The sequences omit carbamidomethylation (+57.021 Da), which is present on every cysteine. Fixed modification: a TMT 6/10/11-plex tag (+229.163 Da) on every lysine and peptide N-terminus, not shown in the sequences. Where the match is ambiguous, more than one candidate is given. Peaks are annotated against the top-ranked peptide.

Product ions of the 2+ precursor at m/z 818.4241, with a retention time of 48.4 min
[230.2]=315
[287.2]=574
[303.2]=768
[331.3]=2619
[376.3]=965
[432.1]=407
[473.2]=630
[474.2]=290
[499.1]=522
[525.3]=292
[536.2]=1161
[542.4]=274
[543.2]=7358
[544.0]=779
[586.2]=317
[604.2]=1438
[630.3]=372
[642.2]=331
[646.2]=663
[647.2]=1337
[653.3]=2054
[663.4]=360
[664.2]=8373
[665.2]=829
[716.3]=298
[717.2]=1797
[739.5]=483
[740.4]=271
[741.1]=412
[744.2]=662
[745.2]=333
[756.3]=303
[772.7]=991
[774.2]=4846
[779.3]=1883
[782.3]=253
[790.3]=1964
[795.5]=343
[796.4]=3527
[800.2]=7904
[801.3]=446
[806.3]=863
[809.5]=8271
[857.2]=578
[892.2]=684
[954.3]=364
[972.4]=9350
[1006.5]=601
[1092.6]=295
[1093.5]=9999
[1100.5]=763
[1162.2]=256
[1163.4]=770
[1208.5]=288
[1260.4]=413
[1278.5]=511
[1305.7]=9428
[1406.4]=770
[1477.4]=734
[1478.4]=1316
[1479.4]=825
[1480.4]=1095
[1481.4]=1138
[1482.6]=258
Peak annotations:
376.3	y1
536.2	y2
664.2	y3
779.3	y4
1006.5	y6
1093.5	y7
1208.5	y8
1305.7	y9
653.3	y9^2
331.3	b1
543.2	b3
630.3	b4
744.2	b5
857.2	b6
972.4	b7
1100.5	b8
1260.4	b9
646.2	y3-18
647.2	y3-17
525.3	b3-18
954.3	b7-18
303.2	a1
716.3	a5
809.5	parent-18^2
544.0	b3 iso1
665.2	y3 iso1
745.2	b5 iso1
Hits:
- TPDSNLDQCK | 99%
Mods: only the fixed ones
Molecular formula: C62[13C]8H116N16[15N]2O24S
Share of listed intensity explained: 65%
Backbone bonds with an ion: 9 of 9
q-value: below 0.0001
From protein: High affinity cationic amino acid transporter 1 (Slc7a1, Q09143)
Protein positions: 613-622

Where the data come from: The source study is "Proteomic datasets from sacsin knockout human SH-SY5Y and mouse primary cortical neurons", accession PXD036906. Derived from Mus musculus. Proteins were subjected to digestion with trypsin. These are CID spectra. The fragment scans are low resolution (about ±0.5 m/z).